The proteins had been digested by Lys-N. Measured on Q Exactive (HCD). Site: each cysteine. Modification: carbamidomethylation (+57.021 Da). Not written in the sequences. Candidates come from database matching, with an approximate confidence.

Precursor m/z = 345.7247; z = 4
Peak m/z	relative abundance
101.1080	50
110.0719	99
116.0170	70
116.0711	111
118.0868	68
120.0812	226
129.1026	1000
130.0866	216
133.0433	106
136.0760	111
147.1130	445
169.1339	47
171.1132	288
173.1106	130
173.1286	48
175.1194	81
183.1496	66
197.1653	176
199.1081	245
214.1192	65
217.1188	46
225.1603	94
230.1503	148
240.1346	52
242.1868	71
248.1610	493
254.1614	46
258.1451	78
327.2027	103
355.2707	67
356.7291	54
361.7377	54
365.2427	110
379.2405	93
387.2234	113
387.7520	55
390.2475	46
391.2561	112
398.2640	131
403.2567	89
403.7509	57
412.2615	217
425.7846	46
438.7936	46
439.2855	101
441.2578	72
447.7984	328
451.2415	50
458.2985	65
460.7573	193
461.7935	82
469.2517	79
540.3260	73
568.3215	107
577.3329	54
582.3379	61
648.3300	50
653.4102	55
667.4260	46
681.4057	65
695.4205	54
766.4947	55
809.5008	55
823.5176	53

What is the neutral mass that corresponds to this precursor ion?
Multiplying (m/z − 1.00728) by 4 gives a neutral mass of 1378.870 Da.

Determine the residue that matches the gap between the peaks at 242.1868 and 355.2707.
For a gap of 113.0839, the match is leucine or isoleucine (L/I), with residue mass 113.0841.

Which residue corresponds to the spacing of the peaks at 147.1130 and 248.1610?
Subtraction gives 101.0480, which matches the residue mass of threonine (T) (101.0477).

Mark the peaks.
129.1026  y1-H2O
248.1610  y2
147.1130  y1
412.2615  b7²⁺
130.0866  y1-NH3
230.1503  y2-H2O
173.1106  y3²⁺
116.0711  y2-NH3²⁺
568.3215  int. PRNTV
327.2027  y3-H2O
225.1603  b2-NH3
403.2567  b7-H2O²⁺
461.7935  b8²⁺
469.2517  int. PRNT
242.1868  b2
355.2707  b3
681.4057  int. PRNTVI
458.2985  y4
403.7509  b7-NH3²⁺
361.7377  b6²⁺
823.5176  b7
101.1080  a1
169.1339  b3-H2O²⁺

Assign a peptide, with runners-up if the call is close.
KLIPRNTVIPTK (0.99)